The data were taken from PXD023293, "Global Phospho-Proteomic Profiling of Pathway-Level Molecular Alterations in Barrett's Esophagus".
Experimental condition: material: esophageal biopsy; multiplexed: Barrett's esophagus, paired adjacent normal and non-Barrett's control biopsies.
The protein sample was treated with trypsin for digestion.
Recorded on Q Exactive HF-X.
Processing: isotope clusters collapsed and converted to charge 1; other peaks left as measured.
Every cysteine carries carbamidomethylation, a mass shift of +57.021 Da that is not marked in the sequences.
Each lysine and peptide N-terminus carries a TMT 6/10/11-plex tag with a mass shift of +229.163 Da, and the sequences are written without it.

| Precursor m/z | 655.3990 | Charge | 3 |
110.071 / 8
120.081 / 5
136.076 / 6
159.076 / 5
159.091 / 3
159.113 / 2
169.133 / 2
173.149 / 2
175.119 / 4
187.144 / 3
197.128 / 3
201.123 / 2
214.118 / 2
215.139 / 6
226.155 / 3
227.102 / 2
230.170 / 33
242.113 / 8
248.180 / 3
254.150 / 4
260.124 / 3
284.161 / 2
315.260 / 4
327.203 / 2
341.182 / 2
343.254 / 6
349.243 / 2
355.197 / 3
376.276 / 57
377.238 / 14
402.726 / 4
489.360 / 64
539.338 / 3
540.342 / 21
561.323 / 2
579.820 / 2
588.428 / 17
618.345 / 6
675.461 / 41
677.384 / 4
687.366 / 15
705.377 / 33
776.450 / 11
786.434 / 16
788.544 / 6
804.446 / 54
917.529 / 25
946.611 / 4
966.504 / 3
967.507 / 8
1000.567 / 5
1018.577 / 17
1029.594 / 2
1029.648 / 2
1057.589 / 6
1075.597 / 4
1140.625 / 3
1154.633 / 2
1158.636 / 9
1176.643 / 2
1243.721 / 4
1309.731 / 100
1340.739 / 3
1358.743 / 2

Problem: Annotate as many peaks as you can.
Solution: {"489.360": "y2", "376.276": "y1", "804.446": "b6", "675.461": "y4", "230.170": "cleaved tag", "705.377": "b5", "917.529": "b7", "1018.577": "b8", "588.428": "y3", "786.434": "b6-H2O", "687.366": "b5-H2O", "377.238": "b1", "776.450": "a6", "1158.636": "b10-H2O", "242.113": "int PSG", "788.544": "y5", "215.139": "int LT", "618.345": "b4", "1057.589": "b9-H2O", "1000.567": "b8-H2O", "120.081": "Imm-F", "159.076": "int TG", "1075.597": "b9", "946.611": "y7", "677.384": "a5", "187.144": "int LT-CO", "197.128": "int LT-H2O", "260.124": "int TGT", "1176.643": "b10", "349.243": "a1", "201.123": "int LS", "1358.743": "b12-H2O", "561.323": "b3", "1029.648": "y8-H2O"}

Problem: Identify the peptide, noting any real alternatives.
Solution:
#1 FPSGSVLTGTLSVLK (99%)

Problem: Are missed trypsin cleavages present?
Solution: No site was missed.